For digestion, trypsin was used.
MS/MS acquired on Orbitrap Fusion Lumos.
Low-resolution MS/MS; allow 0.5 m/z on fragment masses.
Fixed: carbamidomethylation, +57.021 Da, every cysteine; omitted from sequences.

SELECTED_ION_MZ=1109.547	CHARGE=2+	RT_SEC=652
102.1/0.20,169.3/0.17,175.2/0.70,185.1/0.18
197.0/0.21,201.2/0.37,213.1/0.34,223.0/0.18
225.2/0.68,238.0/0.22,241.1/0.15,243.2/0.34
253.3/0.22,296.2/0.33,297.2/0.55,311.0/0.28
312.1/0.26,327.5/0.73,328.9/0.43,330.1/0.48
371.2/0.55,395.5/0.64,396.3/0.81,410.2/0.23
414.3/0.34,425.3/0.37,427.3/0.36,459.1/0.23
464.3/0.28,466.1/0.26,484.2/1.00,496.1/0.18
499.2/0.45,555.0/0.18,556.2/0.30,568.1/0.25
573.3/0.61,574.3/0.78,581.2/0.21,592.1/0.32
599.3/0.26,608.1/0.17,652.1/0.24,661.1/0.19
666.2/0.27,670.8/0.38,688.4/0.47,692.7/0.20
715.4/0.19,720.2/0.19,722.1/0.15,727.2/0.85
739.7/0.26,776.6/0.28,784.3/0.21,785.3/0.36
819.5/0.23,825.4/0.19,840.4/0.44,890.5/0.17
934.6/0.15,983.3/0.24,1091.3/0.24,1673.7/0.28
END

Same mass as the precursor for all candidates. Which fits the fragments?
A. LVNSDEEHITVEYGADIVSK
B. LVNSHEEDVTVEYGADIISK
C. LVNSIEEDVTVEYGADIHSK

Candidate C, LVNSIEEDVTVEYGADIHSK. Tally of matched b and y ions: 3 for A, 3 for B and 10 for C.

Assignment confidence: 99%
Peak labels:
185.1 a2
213.1 b2
371.2 y3
396.3 b4-H2O
414.3 b4
466.1 y4-H2O
484.2 y4
581.2 y5-H2O
599.3 y5
727.2 y7
785.3 b7
890.5 y8
1673.7 y15-H2O